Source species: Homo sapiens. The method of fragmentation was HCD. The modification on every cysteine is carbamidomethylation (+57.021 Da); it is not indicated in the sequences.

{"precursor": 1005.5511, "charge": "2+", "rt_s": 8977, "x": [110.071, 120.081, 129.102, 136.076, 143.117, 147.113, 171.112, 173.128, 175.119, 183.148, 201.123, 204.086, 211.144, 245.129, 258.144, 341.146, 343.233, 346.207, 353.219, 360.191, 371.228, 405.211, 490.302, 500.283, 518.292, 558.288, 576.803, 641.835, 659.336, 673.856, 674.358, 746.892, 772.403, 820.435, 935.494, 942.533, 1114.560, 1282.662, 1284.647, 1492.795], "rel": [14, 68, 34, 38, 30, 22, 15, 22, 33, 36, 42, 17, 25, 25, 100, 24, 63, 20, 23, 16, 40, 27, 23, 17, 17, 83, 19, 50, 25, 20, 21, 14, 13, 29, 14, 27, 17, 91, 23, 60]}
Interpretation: SLGIFPLPAGDGLLTPDAQK (99%)
Modified residues: none | Monoisotopic mass: 2009.0833 Da | Mass error: +2.1 ppm | Order not shown by the fragments: S1-L2, P6-L7, P8-A9, G10-D11, G12-L14, P16-D17, A18-Q19
Peak labels: 258.144 (b3), 1282.662 (y13), 558.288 (y5), 120.081 (immonium F), 343.233 (a4), 1492.795 (y15), 641.835 (y13^2+), 201.123 (b2), 371.228 (b4), 183.148 (int PL-CO), 129.102 (y1-H2O), 143.117 (int LG-CO), 820.435 (y16^2+), 942.533 (y9), 659.336 (y6), 211.144 (int PL), 245.129 (int FP), 341.146 (int PAGD), 353.219 (b4-H2O), 490.302 (a5), 147.113 (y1), 173.128 (a2), 346.207 (y3), 500.283 (b5-H2O), 518.292 (b5), 1114.560 (y11), 171.112 (int LG)